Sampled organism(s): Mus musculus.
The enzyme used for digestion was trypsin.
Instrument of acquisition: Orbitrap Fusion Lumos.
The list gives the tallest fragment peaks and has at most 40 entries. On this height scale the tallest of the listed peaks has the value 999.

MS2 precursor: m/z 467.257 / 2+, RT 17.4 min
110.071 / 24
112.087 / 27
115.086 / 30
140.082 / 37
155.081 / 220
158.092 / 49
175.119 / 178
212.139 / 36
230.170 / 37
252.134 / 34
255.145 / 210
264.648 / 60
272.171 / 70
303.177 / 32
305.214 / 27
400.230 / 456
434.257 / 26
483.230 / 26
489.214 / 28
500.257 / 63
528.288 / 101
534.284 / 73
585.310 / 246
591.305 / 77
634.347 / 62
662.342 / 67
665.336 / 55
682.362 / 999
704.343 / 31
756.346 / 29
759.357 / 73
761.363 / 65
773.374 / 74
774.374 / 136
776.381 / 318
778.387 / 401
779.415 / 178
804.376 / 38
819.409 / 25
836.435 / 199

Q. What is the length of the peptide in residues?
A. The peptide is 7 residues long.

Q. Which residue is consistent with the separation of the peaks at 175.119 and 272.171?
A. The gap comes to 97.052. The residue that fits is proline (P), residue mass 97.053.

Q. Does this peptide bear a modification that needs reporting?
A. Yes. Present: a TMTpro tag on the N-terminus.

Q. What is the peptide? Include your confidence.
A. {"(tmtpro)-GGDGAPR": "good"}

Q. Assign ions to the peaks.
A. 112.087: imm(R-NH3), 158.092: y1-NH3, 175.119: y1, 255.145: y2-NH3, 272.171: y2, 305.214: whole tag, 400.230: y4, 534.284: b3, 591.305: b4, 634.347: a5, 662.342: b5

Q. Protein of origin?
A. Serine/threonine-protein kinase A-Raf (Araf, P04627), residues 247 to 253.

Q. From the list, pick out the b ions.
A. b3, b4 and b5.